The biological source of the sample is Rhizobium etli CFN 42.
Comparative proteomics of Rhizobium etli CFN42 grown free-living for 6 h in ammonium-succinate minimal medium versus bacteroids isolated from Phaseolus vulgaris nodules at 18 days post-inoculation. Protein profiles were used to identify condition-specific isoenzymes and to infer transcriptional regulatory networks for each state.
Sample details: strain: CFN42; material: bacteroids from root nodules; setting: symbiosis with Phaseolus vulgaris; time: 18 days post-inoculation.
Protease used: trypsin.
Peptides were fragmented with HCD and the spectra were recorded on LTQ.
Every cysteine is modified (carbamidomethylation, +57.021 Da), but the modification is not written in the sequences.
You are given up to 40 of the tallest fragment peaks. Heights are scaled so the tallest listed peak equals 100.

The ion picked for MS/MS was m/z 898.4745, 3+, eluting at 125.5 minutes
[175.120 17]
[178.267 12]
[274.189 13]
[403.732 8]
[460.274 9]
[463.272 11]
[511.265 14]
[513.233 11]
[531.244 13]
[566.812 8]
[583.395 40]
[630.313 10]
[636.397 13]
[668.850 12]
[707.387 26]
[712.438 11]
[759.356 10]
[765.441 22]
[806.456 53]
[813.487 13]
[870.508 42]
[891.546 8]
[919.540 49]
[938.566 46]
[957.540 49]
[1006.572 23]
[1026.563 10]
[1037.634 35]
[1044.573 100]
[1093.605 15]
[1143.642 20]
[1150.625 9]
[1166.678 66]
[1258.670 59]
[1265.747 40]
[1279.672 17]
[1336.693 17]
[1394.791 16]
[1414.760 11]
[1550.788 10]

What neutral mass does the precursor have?
2692.402 Da [(m/z − 1.00728) × 3].

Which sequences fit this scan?
RPAGEPVVLSSGEGVDVSSGTEPLVVR (very high, 99%)

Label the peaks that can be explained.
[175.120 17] y1
[178.267 12] unassigned
[274.189 13] y2
[403.732 8] b8(2+)
[460.274 9] b9(2+)
[463.272 11] unassigned
[511.265 14] b5
[513.233 11] unassigned
[531.244 13] unassigned
[566.812 8] b12-H2O(2+)
[583.395 40] y5
[630.313 10] unassigned
[636.397 13] unassigned
[668.850 12] b14(2+)
[707.387 26] b7
[712.438 11] y6
[759.356 10] unassigned
[765.441 22] unassigned
[806.456 53] b8
[813.487 13] y7
[870.508 42] y8
[891.546 8] a9
[919.540 49] b9
[938.566 46] unassigned
[957.540 49] y9
[1006.572 23] b10
[1026.563 10] y10-H2O
[1037.634 35] unassigned
[1044.573 100] y10
[1093.605 15] b11
[1143.642 20] y11
[1150.625 9] b12
[1166.678 66] unassigned
[1258.670 59] y12
[1265.747 40] unassigned
[1279.672 17] b13
[1336.693 17] b14
[1394.791 16] unassigned
[1414.760 11] y14
[1550.788 10] b16

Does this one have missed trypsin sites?
None.

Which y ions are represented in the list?
y1, y2, y5, y6, y7, y8, y9, y10, y11, y12 and y14.

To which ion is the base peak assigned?
At m/z 1044.573: y10, corresponding to the last 10 residues (SSGTEPLVVR), charge 1+.

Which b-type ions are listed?
b5, b7, b8, b9, b10, b11, b12, b13, b14 and b16.